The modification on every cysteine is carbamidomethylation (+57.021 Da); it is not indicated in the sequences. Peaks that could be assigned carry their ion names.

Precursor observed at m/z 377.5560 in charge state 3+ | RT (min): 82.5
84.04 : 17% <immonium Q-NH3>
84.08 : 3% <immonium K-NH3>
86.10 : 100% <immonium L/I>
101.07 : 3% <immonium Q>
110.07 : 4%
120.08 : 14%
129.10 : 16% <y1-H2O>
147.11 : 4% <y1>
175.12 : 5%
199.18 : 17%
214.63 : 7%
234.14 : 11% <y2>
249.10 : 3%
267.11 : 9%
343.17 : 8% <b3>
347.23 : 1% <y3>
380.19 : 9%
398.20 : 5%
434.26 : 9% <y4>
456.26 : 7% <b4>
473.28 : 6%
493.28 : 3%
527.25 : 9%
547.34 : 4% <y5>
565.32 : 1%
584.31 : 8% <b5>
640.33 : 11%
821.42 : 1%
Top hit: ARDLQLSLSK
P(correct): 99%
Modifications: none | Formula: C48H87N15O16 | Theoretical neutral mass: 1129.6455 Da | Explained intensity: 64% | Protein match: ferredoxin--NADP(+) reductase (fpr-II, Q88E22) | Protein positions: 238-247 | Order not shown by the fragments: A1-D3

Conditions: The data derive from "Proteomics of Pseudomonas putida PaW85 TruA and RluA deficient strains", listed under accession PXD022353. Sample organism: Pseudomonas putida KT2440. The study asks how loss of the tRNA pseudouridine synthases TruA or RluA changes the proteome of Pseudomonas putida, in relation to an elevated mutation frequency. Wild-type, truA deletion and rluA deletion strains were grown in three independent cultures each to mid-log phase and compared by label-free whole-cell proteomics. The sample: strain: PaW85 (KT2440 isogenic); material: whole cells; genotype: truA deletion; medium: M9 glucose + casamino acids; time: mid-log phase. The peptides come from proteins digested with trypsin. Tandem mass spectra were obtained on LTQ Orbitrap XL.